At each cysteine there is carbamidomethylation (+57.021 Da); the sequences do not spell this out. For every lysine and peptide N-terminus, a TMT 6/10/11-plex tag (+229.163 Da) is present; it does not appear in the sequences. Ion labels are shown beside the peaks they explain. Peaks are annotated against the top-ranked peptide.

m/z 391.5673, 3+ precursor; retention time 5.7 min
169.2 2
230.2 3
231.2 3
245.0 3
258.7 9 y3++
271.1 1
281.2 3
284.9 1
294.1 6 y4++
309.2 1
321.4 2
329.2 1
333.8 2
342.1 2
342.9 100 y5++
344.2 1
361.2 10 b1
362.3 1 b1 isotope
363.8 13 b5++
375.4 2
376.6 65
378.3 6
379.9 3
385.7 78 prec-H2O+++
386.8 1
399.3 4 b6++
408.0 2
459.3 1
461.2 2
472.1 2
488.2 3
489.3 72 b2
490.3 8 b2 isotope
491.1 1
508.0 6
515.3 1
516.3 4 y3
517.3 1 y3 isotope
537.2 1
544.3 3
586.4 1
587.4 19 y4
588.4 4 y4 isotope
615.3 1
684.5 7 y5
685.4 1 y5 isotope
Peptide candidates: {"MQPAS(-h2o)AK": "90%"}
Molecular formula: C46[13C]8H91N11[15N]2O13S
Precursor mass error: +1.0 ppm
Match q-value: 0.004
Protein: Prostaglandin E synthase 3 (PTGES3, Q15185)
Protein positions: 1-7
Neutral mass: 1171.680 Da

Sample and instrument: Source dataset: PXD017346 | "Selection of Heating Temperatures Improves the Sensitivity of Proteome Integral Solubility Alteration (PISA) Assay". The biological material was derived from Homo sapiens. Sample details: material: cell line lysate. Peptides were produced with trypsin as the protease. Acquired on Orbitrap Fusion with CID. Fragment m/z values are accurate only to about 0.5.